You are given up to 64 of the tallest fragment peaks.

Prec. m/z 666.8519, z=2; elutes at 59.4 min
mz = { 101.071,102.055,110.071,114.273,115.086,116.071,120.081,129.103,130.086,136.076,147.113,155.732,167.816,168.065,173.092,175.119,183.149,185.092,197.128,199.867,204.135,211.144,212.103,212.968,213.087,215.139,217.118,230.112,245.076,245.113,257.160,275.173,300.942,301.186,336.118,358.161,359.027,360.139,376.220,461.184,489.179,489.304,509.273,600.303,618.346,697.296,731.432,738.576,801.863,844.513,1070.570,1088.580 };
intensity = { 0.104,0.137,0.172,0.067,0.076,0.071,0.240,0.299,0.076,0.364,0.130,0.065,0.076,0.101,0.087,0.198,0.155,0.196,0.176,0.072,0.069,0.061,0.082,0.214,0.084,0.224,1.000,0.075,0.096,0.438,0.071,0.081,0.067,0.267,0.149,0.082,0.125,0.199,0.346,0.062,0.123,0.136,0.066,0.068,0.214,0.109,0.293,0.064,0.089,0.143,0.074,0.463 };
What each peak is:
101.071: immonium Q
102.055: immonium E
129.103: y1-18
130.086: y1-17
147.113: y1
197.128: internal-IT-18
212.103: internal-TQ-18
215.139: internal-IT
217.118: a2
230.112: internal-TQ
245.076: internal-DE
245.113: b2
257.160: y2-18
275.173: y2
358.161: internal-DEL
360.139: b3
376.220: y3
461.184: a4
489.179: b4
489.304: y4
618.346: y5
731.432: y6
844.513: y7
1070.570: y9-18
1088.580: y9
Putative peptide: TE[Methyl]DELLEITQK
Match confidence: fairly high, 90%
Mods: methylation on E2; Monoisotopic mass: 1331.6820 Da; Bonds covered: 9 of 10; From protein: Carboxylic ester hydrolase (BREH1, F6RL89); Position in protein: 290-300; Measured neutral mass: 1331.689 Da

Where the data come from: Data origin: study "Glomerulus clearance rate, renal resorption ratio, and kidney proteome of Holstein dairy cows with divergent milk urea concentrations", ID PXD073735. The biological source of the sample is Bos taurus. Experimental condition: strain: German Holstein; material: kidney cortex and medulla; medium: total mixed ration, 15% crude protein. The protease here was trypsin. Source instrument: Q Exactive HF.